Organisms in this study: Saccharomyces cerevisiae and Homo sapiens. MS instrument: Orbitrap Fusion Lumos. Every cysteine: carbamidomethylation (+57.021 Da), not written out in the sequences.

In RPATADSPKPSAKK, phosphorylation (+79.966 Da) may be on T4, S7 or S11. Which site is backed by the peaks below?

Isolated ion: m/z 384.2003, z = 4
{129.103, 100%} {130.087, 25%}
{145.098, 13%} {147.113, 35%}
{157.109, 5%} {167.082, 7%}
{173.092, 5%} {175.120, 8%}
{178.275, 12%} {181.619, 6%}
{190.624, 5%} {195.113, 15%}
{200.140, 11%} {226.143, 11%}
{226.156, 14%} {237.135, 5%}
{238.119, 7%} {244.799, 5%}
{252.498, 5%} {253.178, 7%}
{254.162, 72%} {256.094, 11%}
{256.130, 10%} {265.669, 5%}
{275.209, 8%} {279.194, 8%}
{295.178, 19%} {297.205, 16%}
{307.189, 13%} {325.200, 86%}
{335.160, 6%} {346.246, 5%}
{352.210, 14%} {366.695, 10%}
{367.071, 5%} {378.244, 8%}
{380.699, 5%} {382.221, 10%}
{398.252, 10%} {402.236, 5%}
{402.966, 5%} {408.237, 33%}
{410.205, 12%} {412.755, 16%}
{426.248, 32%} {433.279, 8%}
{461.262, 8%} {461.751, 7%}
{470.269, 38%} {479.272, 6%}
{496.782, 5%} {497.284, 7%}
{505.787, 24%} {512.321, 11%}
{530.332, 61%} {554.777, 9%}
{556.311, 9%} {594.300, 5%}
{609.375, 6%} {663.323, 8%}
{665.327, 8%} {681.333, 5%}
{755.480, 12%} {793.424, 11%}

Ion(s) b4 at 426.248, b5 at 497.284 and y10(2+) at 554.777: match for S7, no match for T4. Agreement with y4(3+) at 145.098, y5 at 530.332 and y7 at 755.480 is found for S7 but not for S11. The peptide is RPATADS(ph)PKPSAKK, with the modification on S7.

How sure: confident
Ion assignments:
129.10: y1-H2O
130.09: y1-NH3
145.10: y4(3+)
147.11: y1
173.09: int AT
200.14: int AK
226.16: int PK
237.14: b2-NH3
238.12: int PSA-H2O
252.50: y7(3+)
254.16: b2
256.13: int PSA
265.67: y5(2+)
275.21: y2
297.21: a3
307.19: b3-H2O
325.20: b3
346.25: y3
378.24: y7(2+)
398.25: a4
408.24: b4-H2O
412.76: y8-H3PO4(2+)
426.25: b4
433.28: y4
470.27: y9-H3PO4(2+)
479.27: b5-H2O
497.28: b5
505.79: y10-H3PO4(2+)
512.32: y5-H2O
530.33: y5
554.78: y10(2+)
556.31: y11-H3PO4(2+)
594.30: b6-H2O
609.38: int PKPSAK
681.33: b7-H3PO4
755.48: y7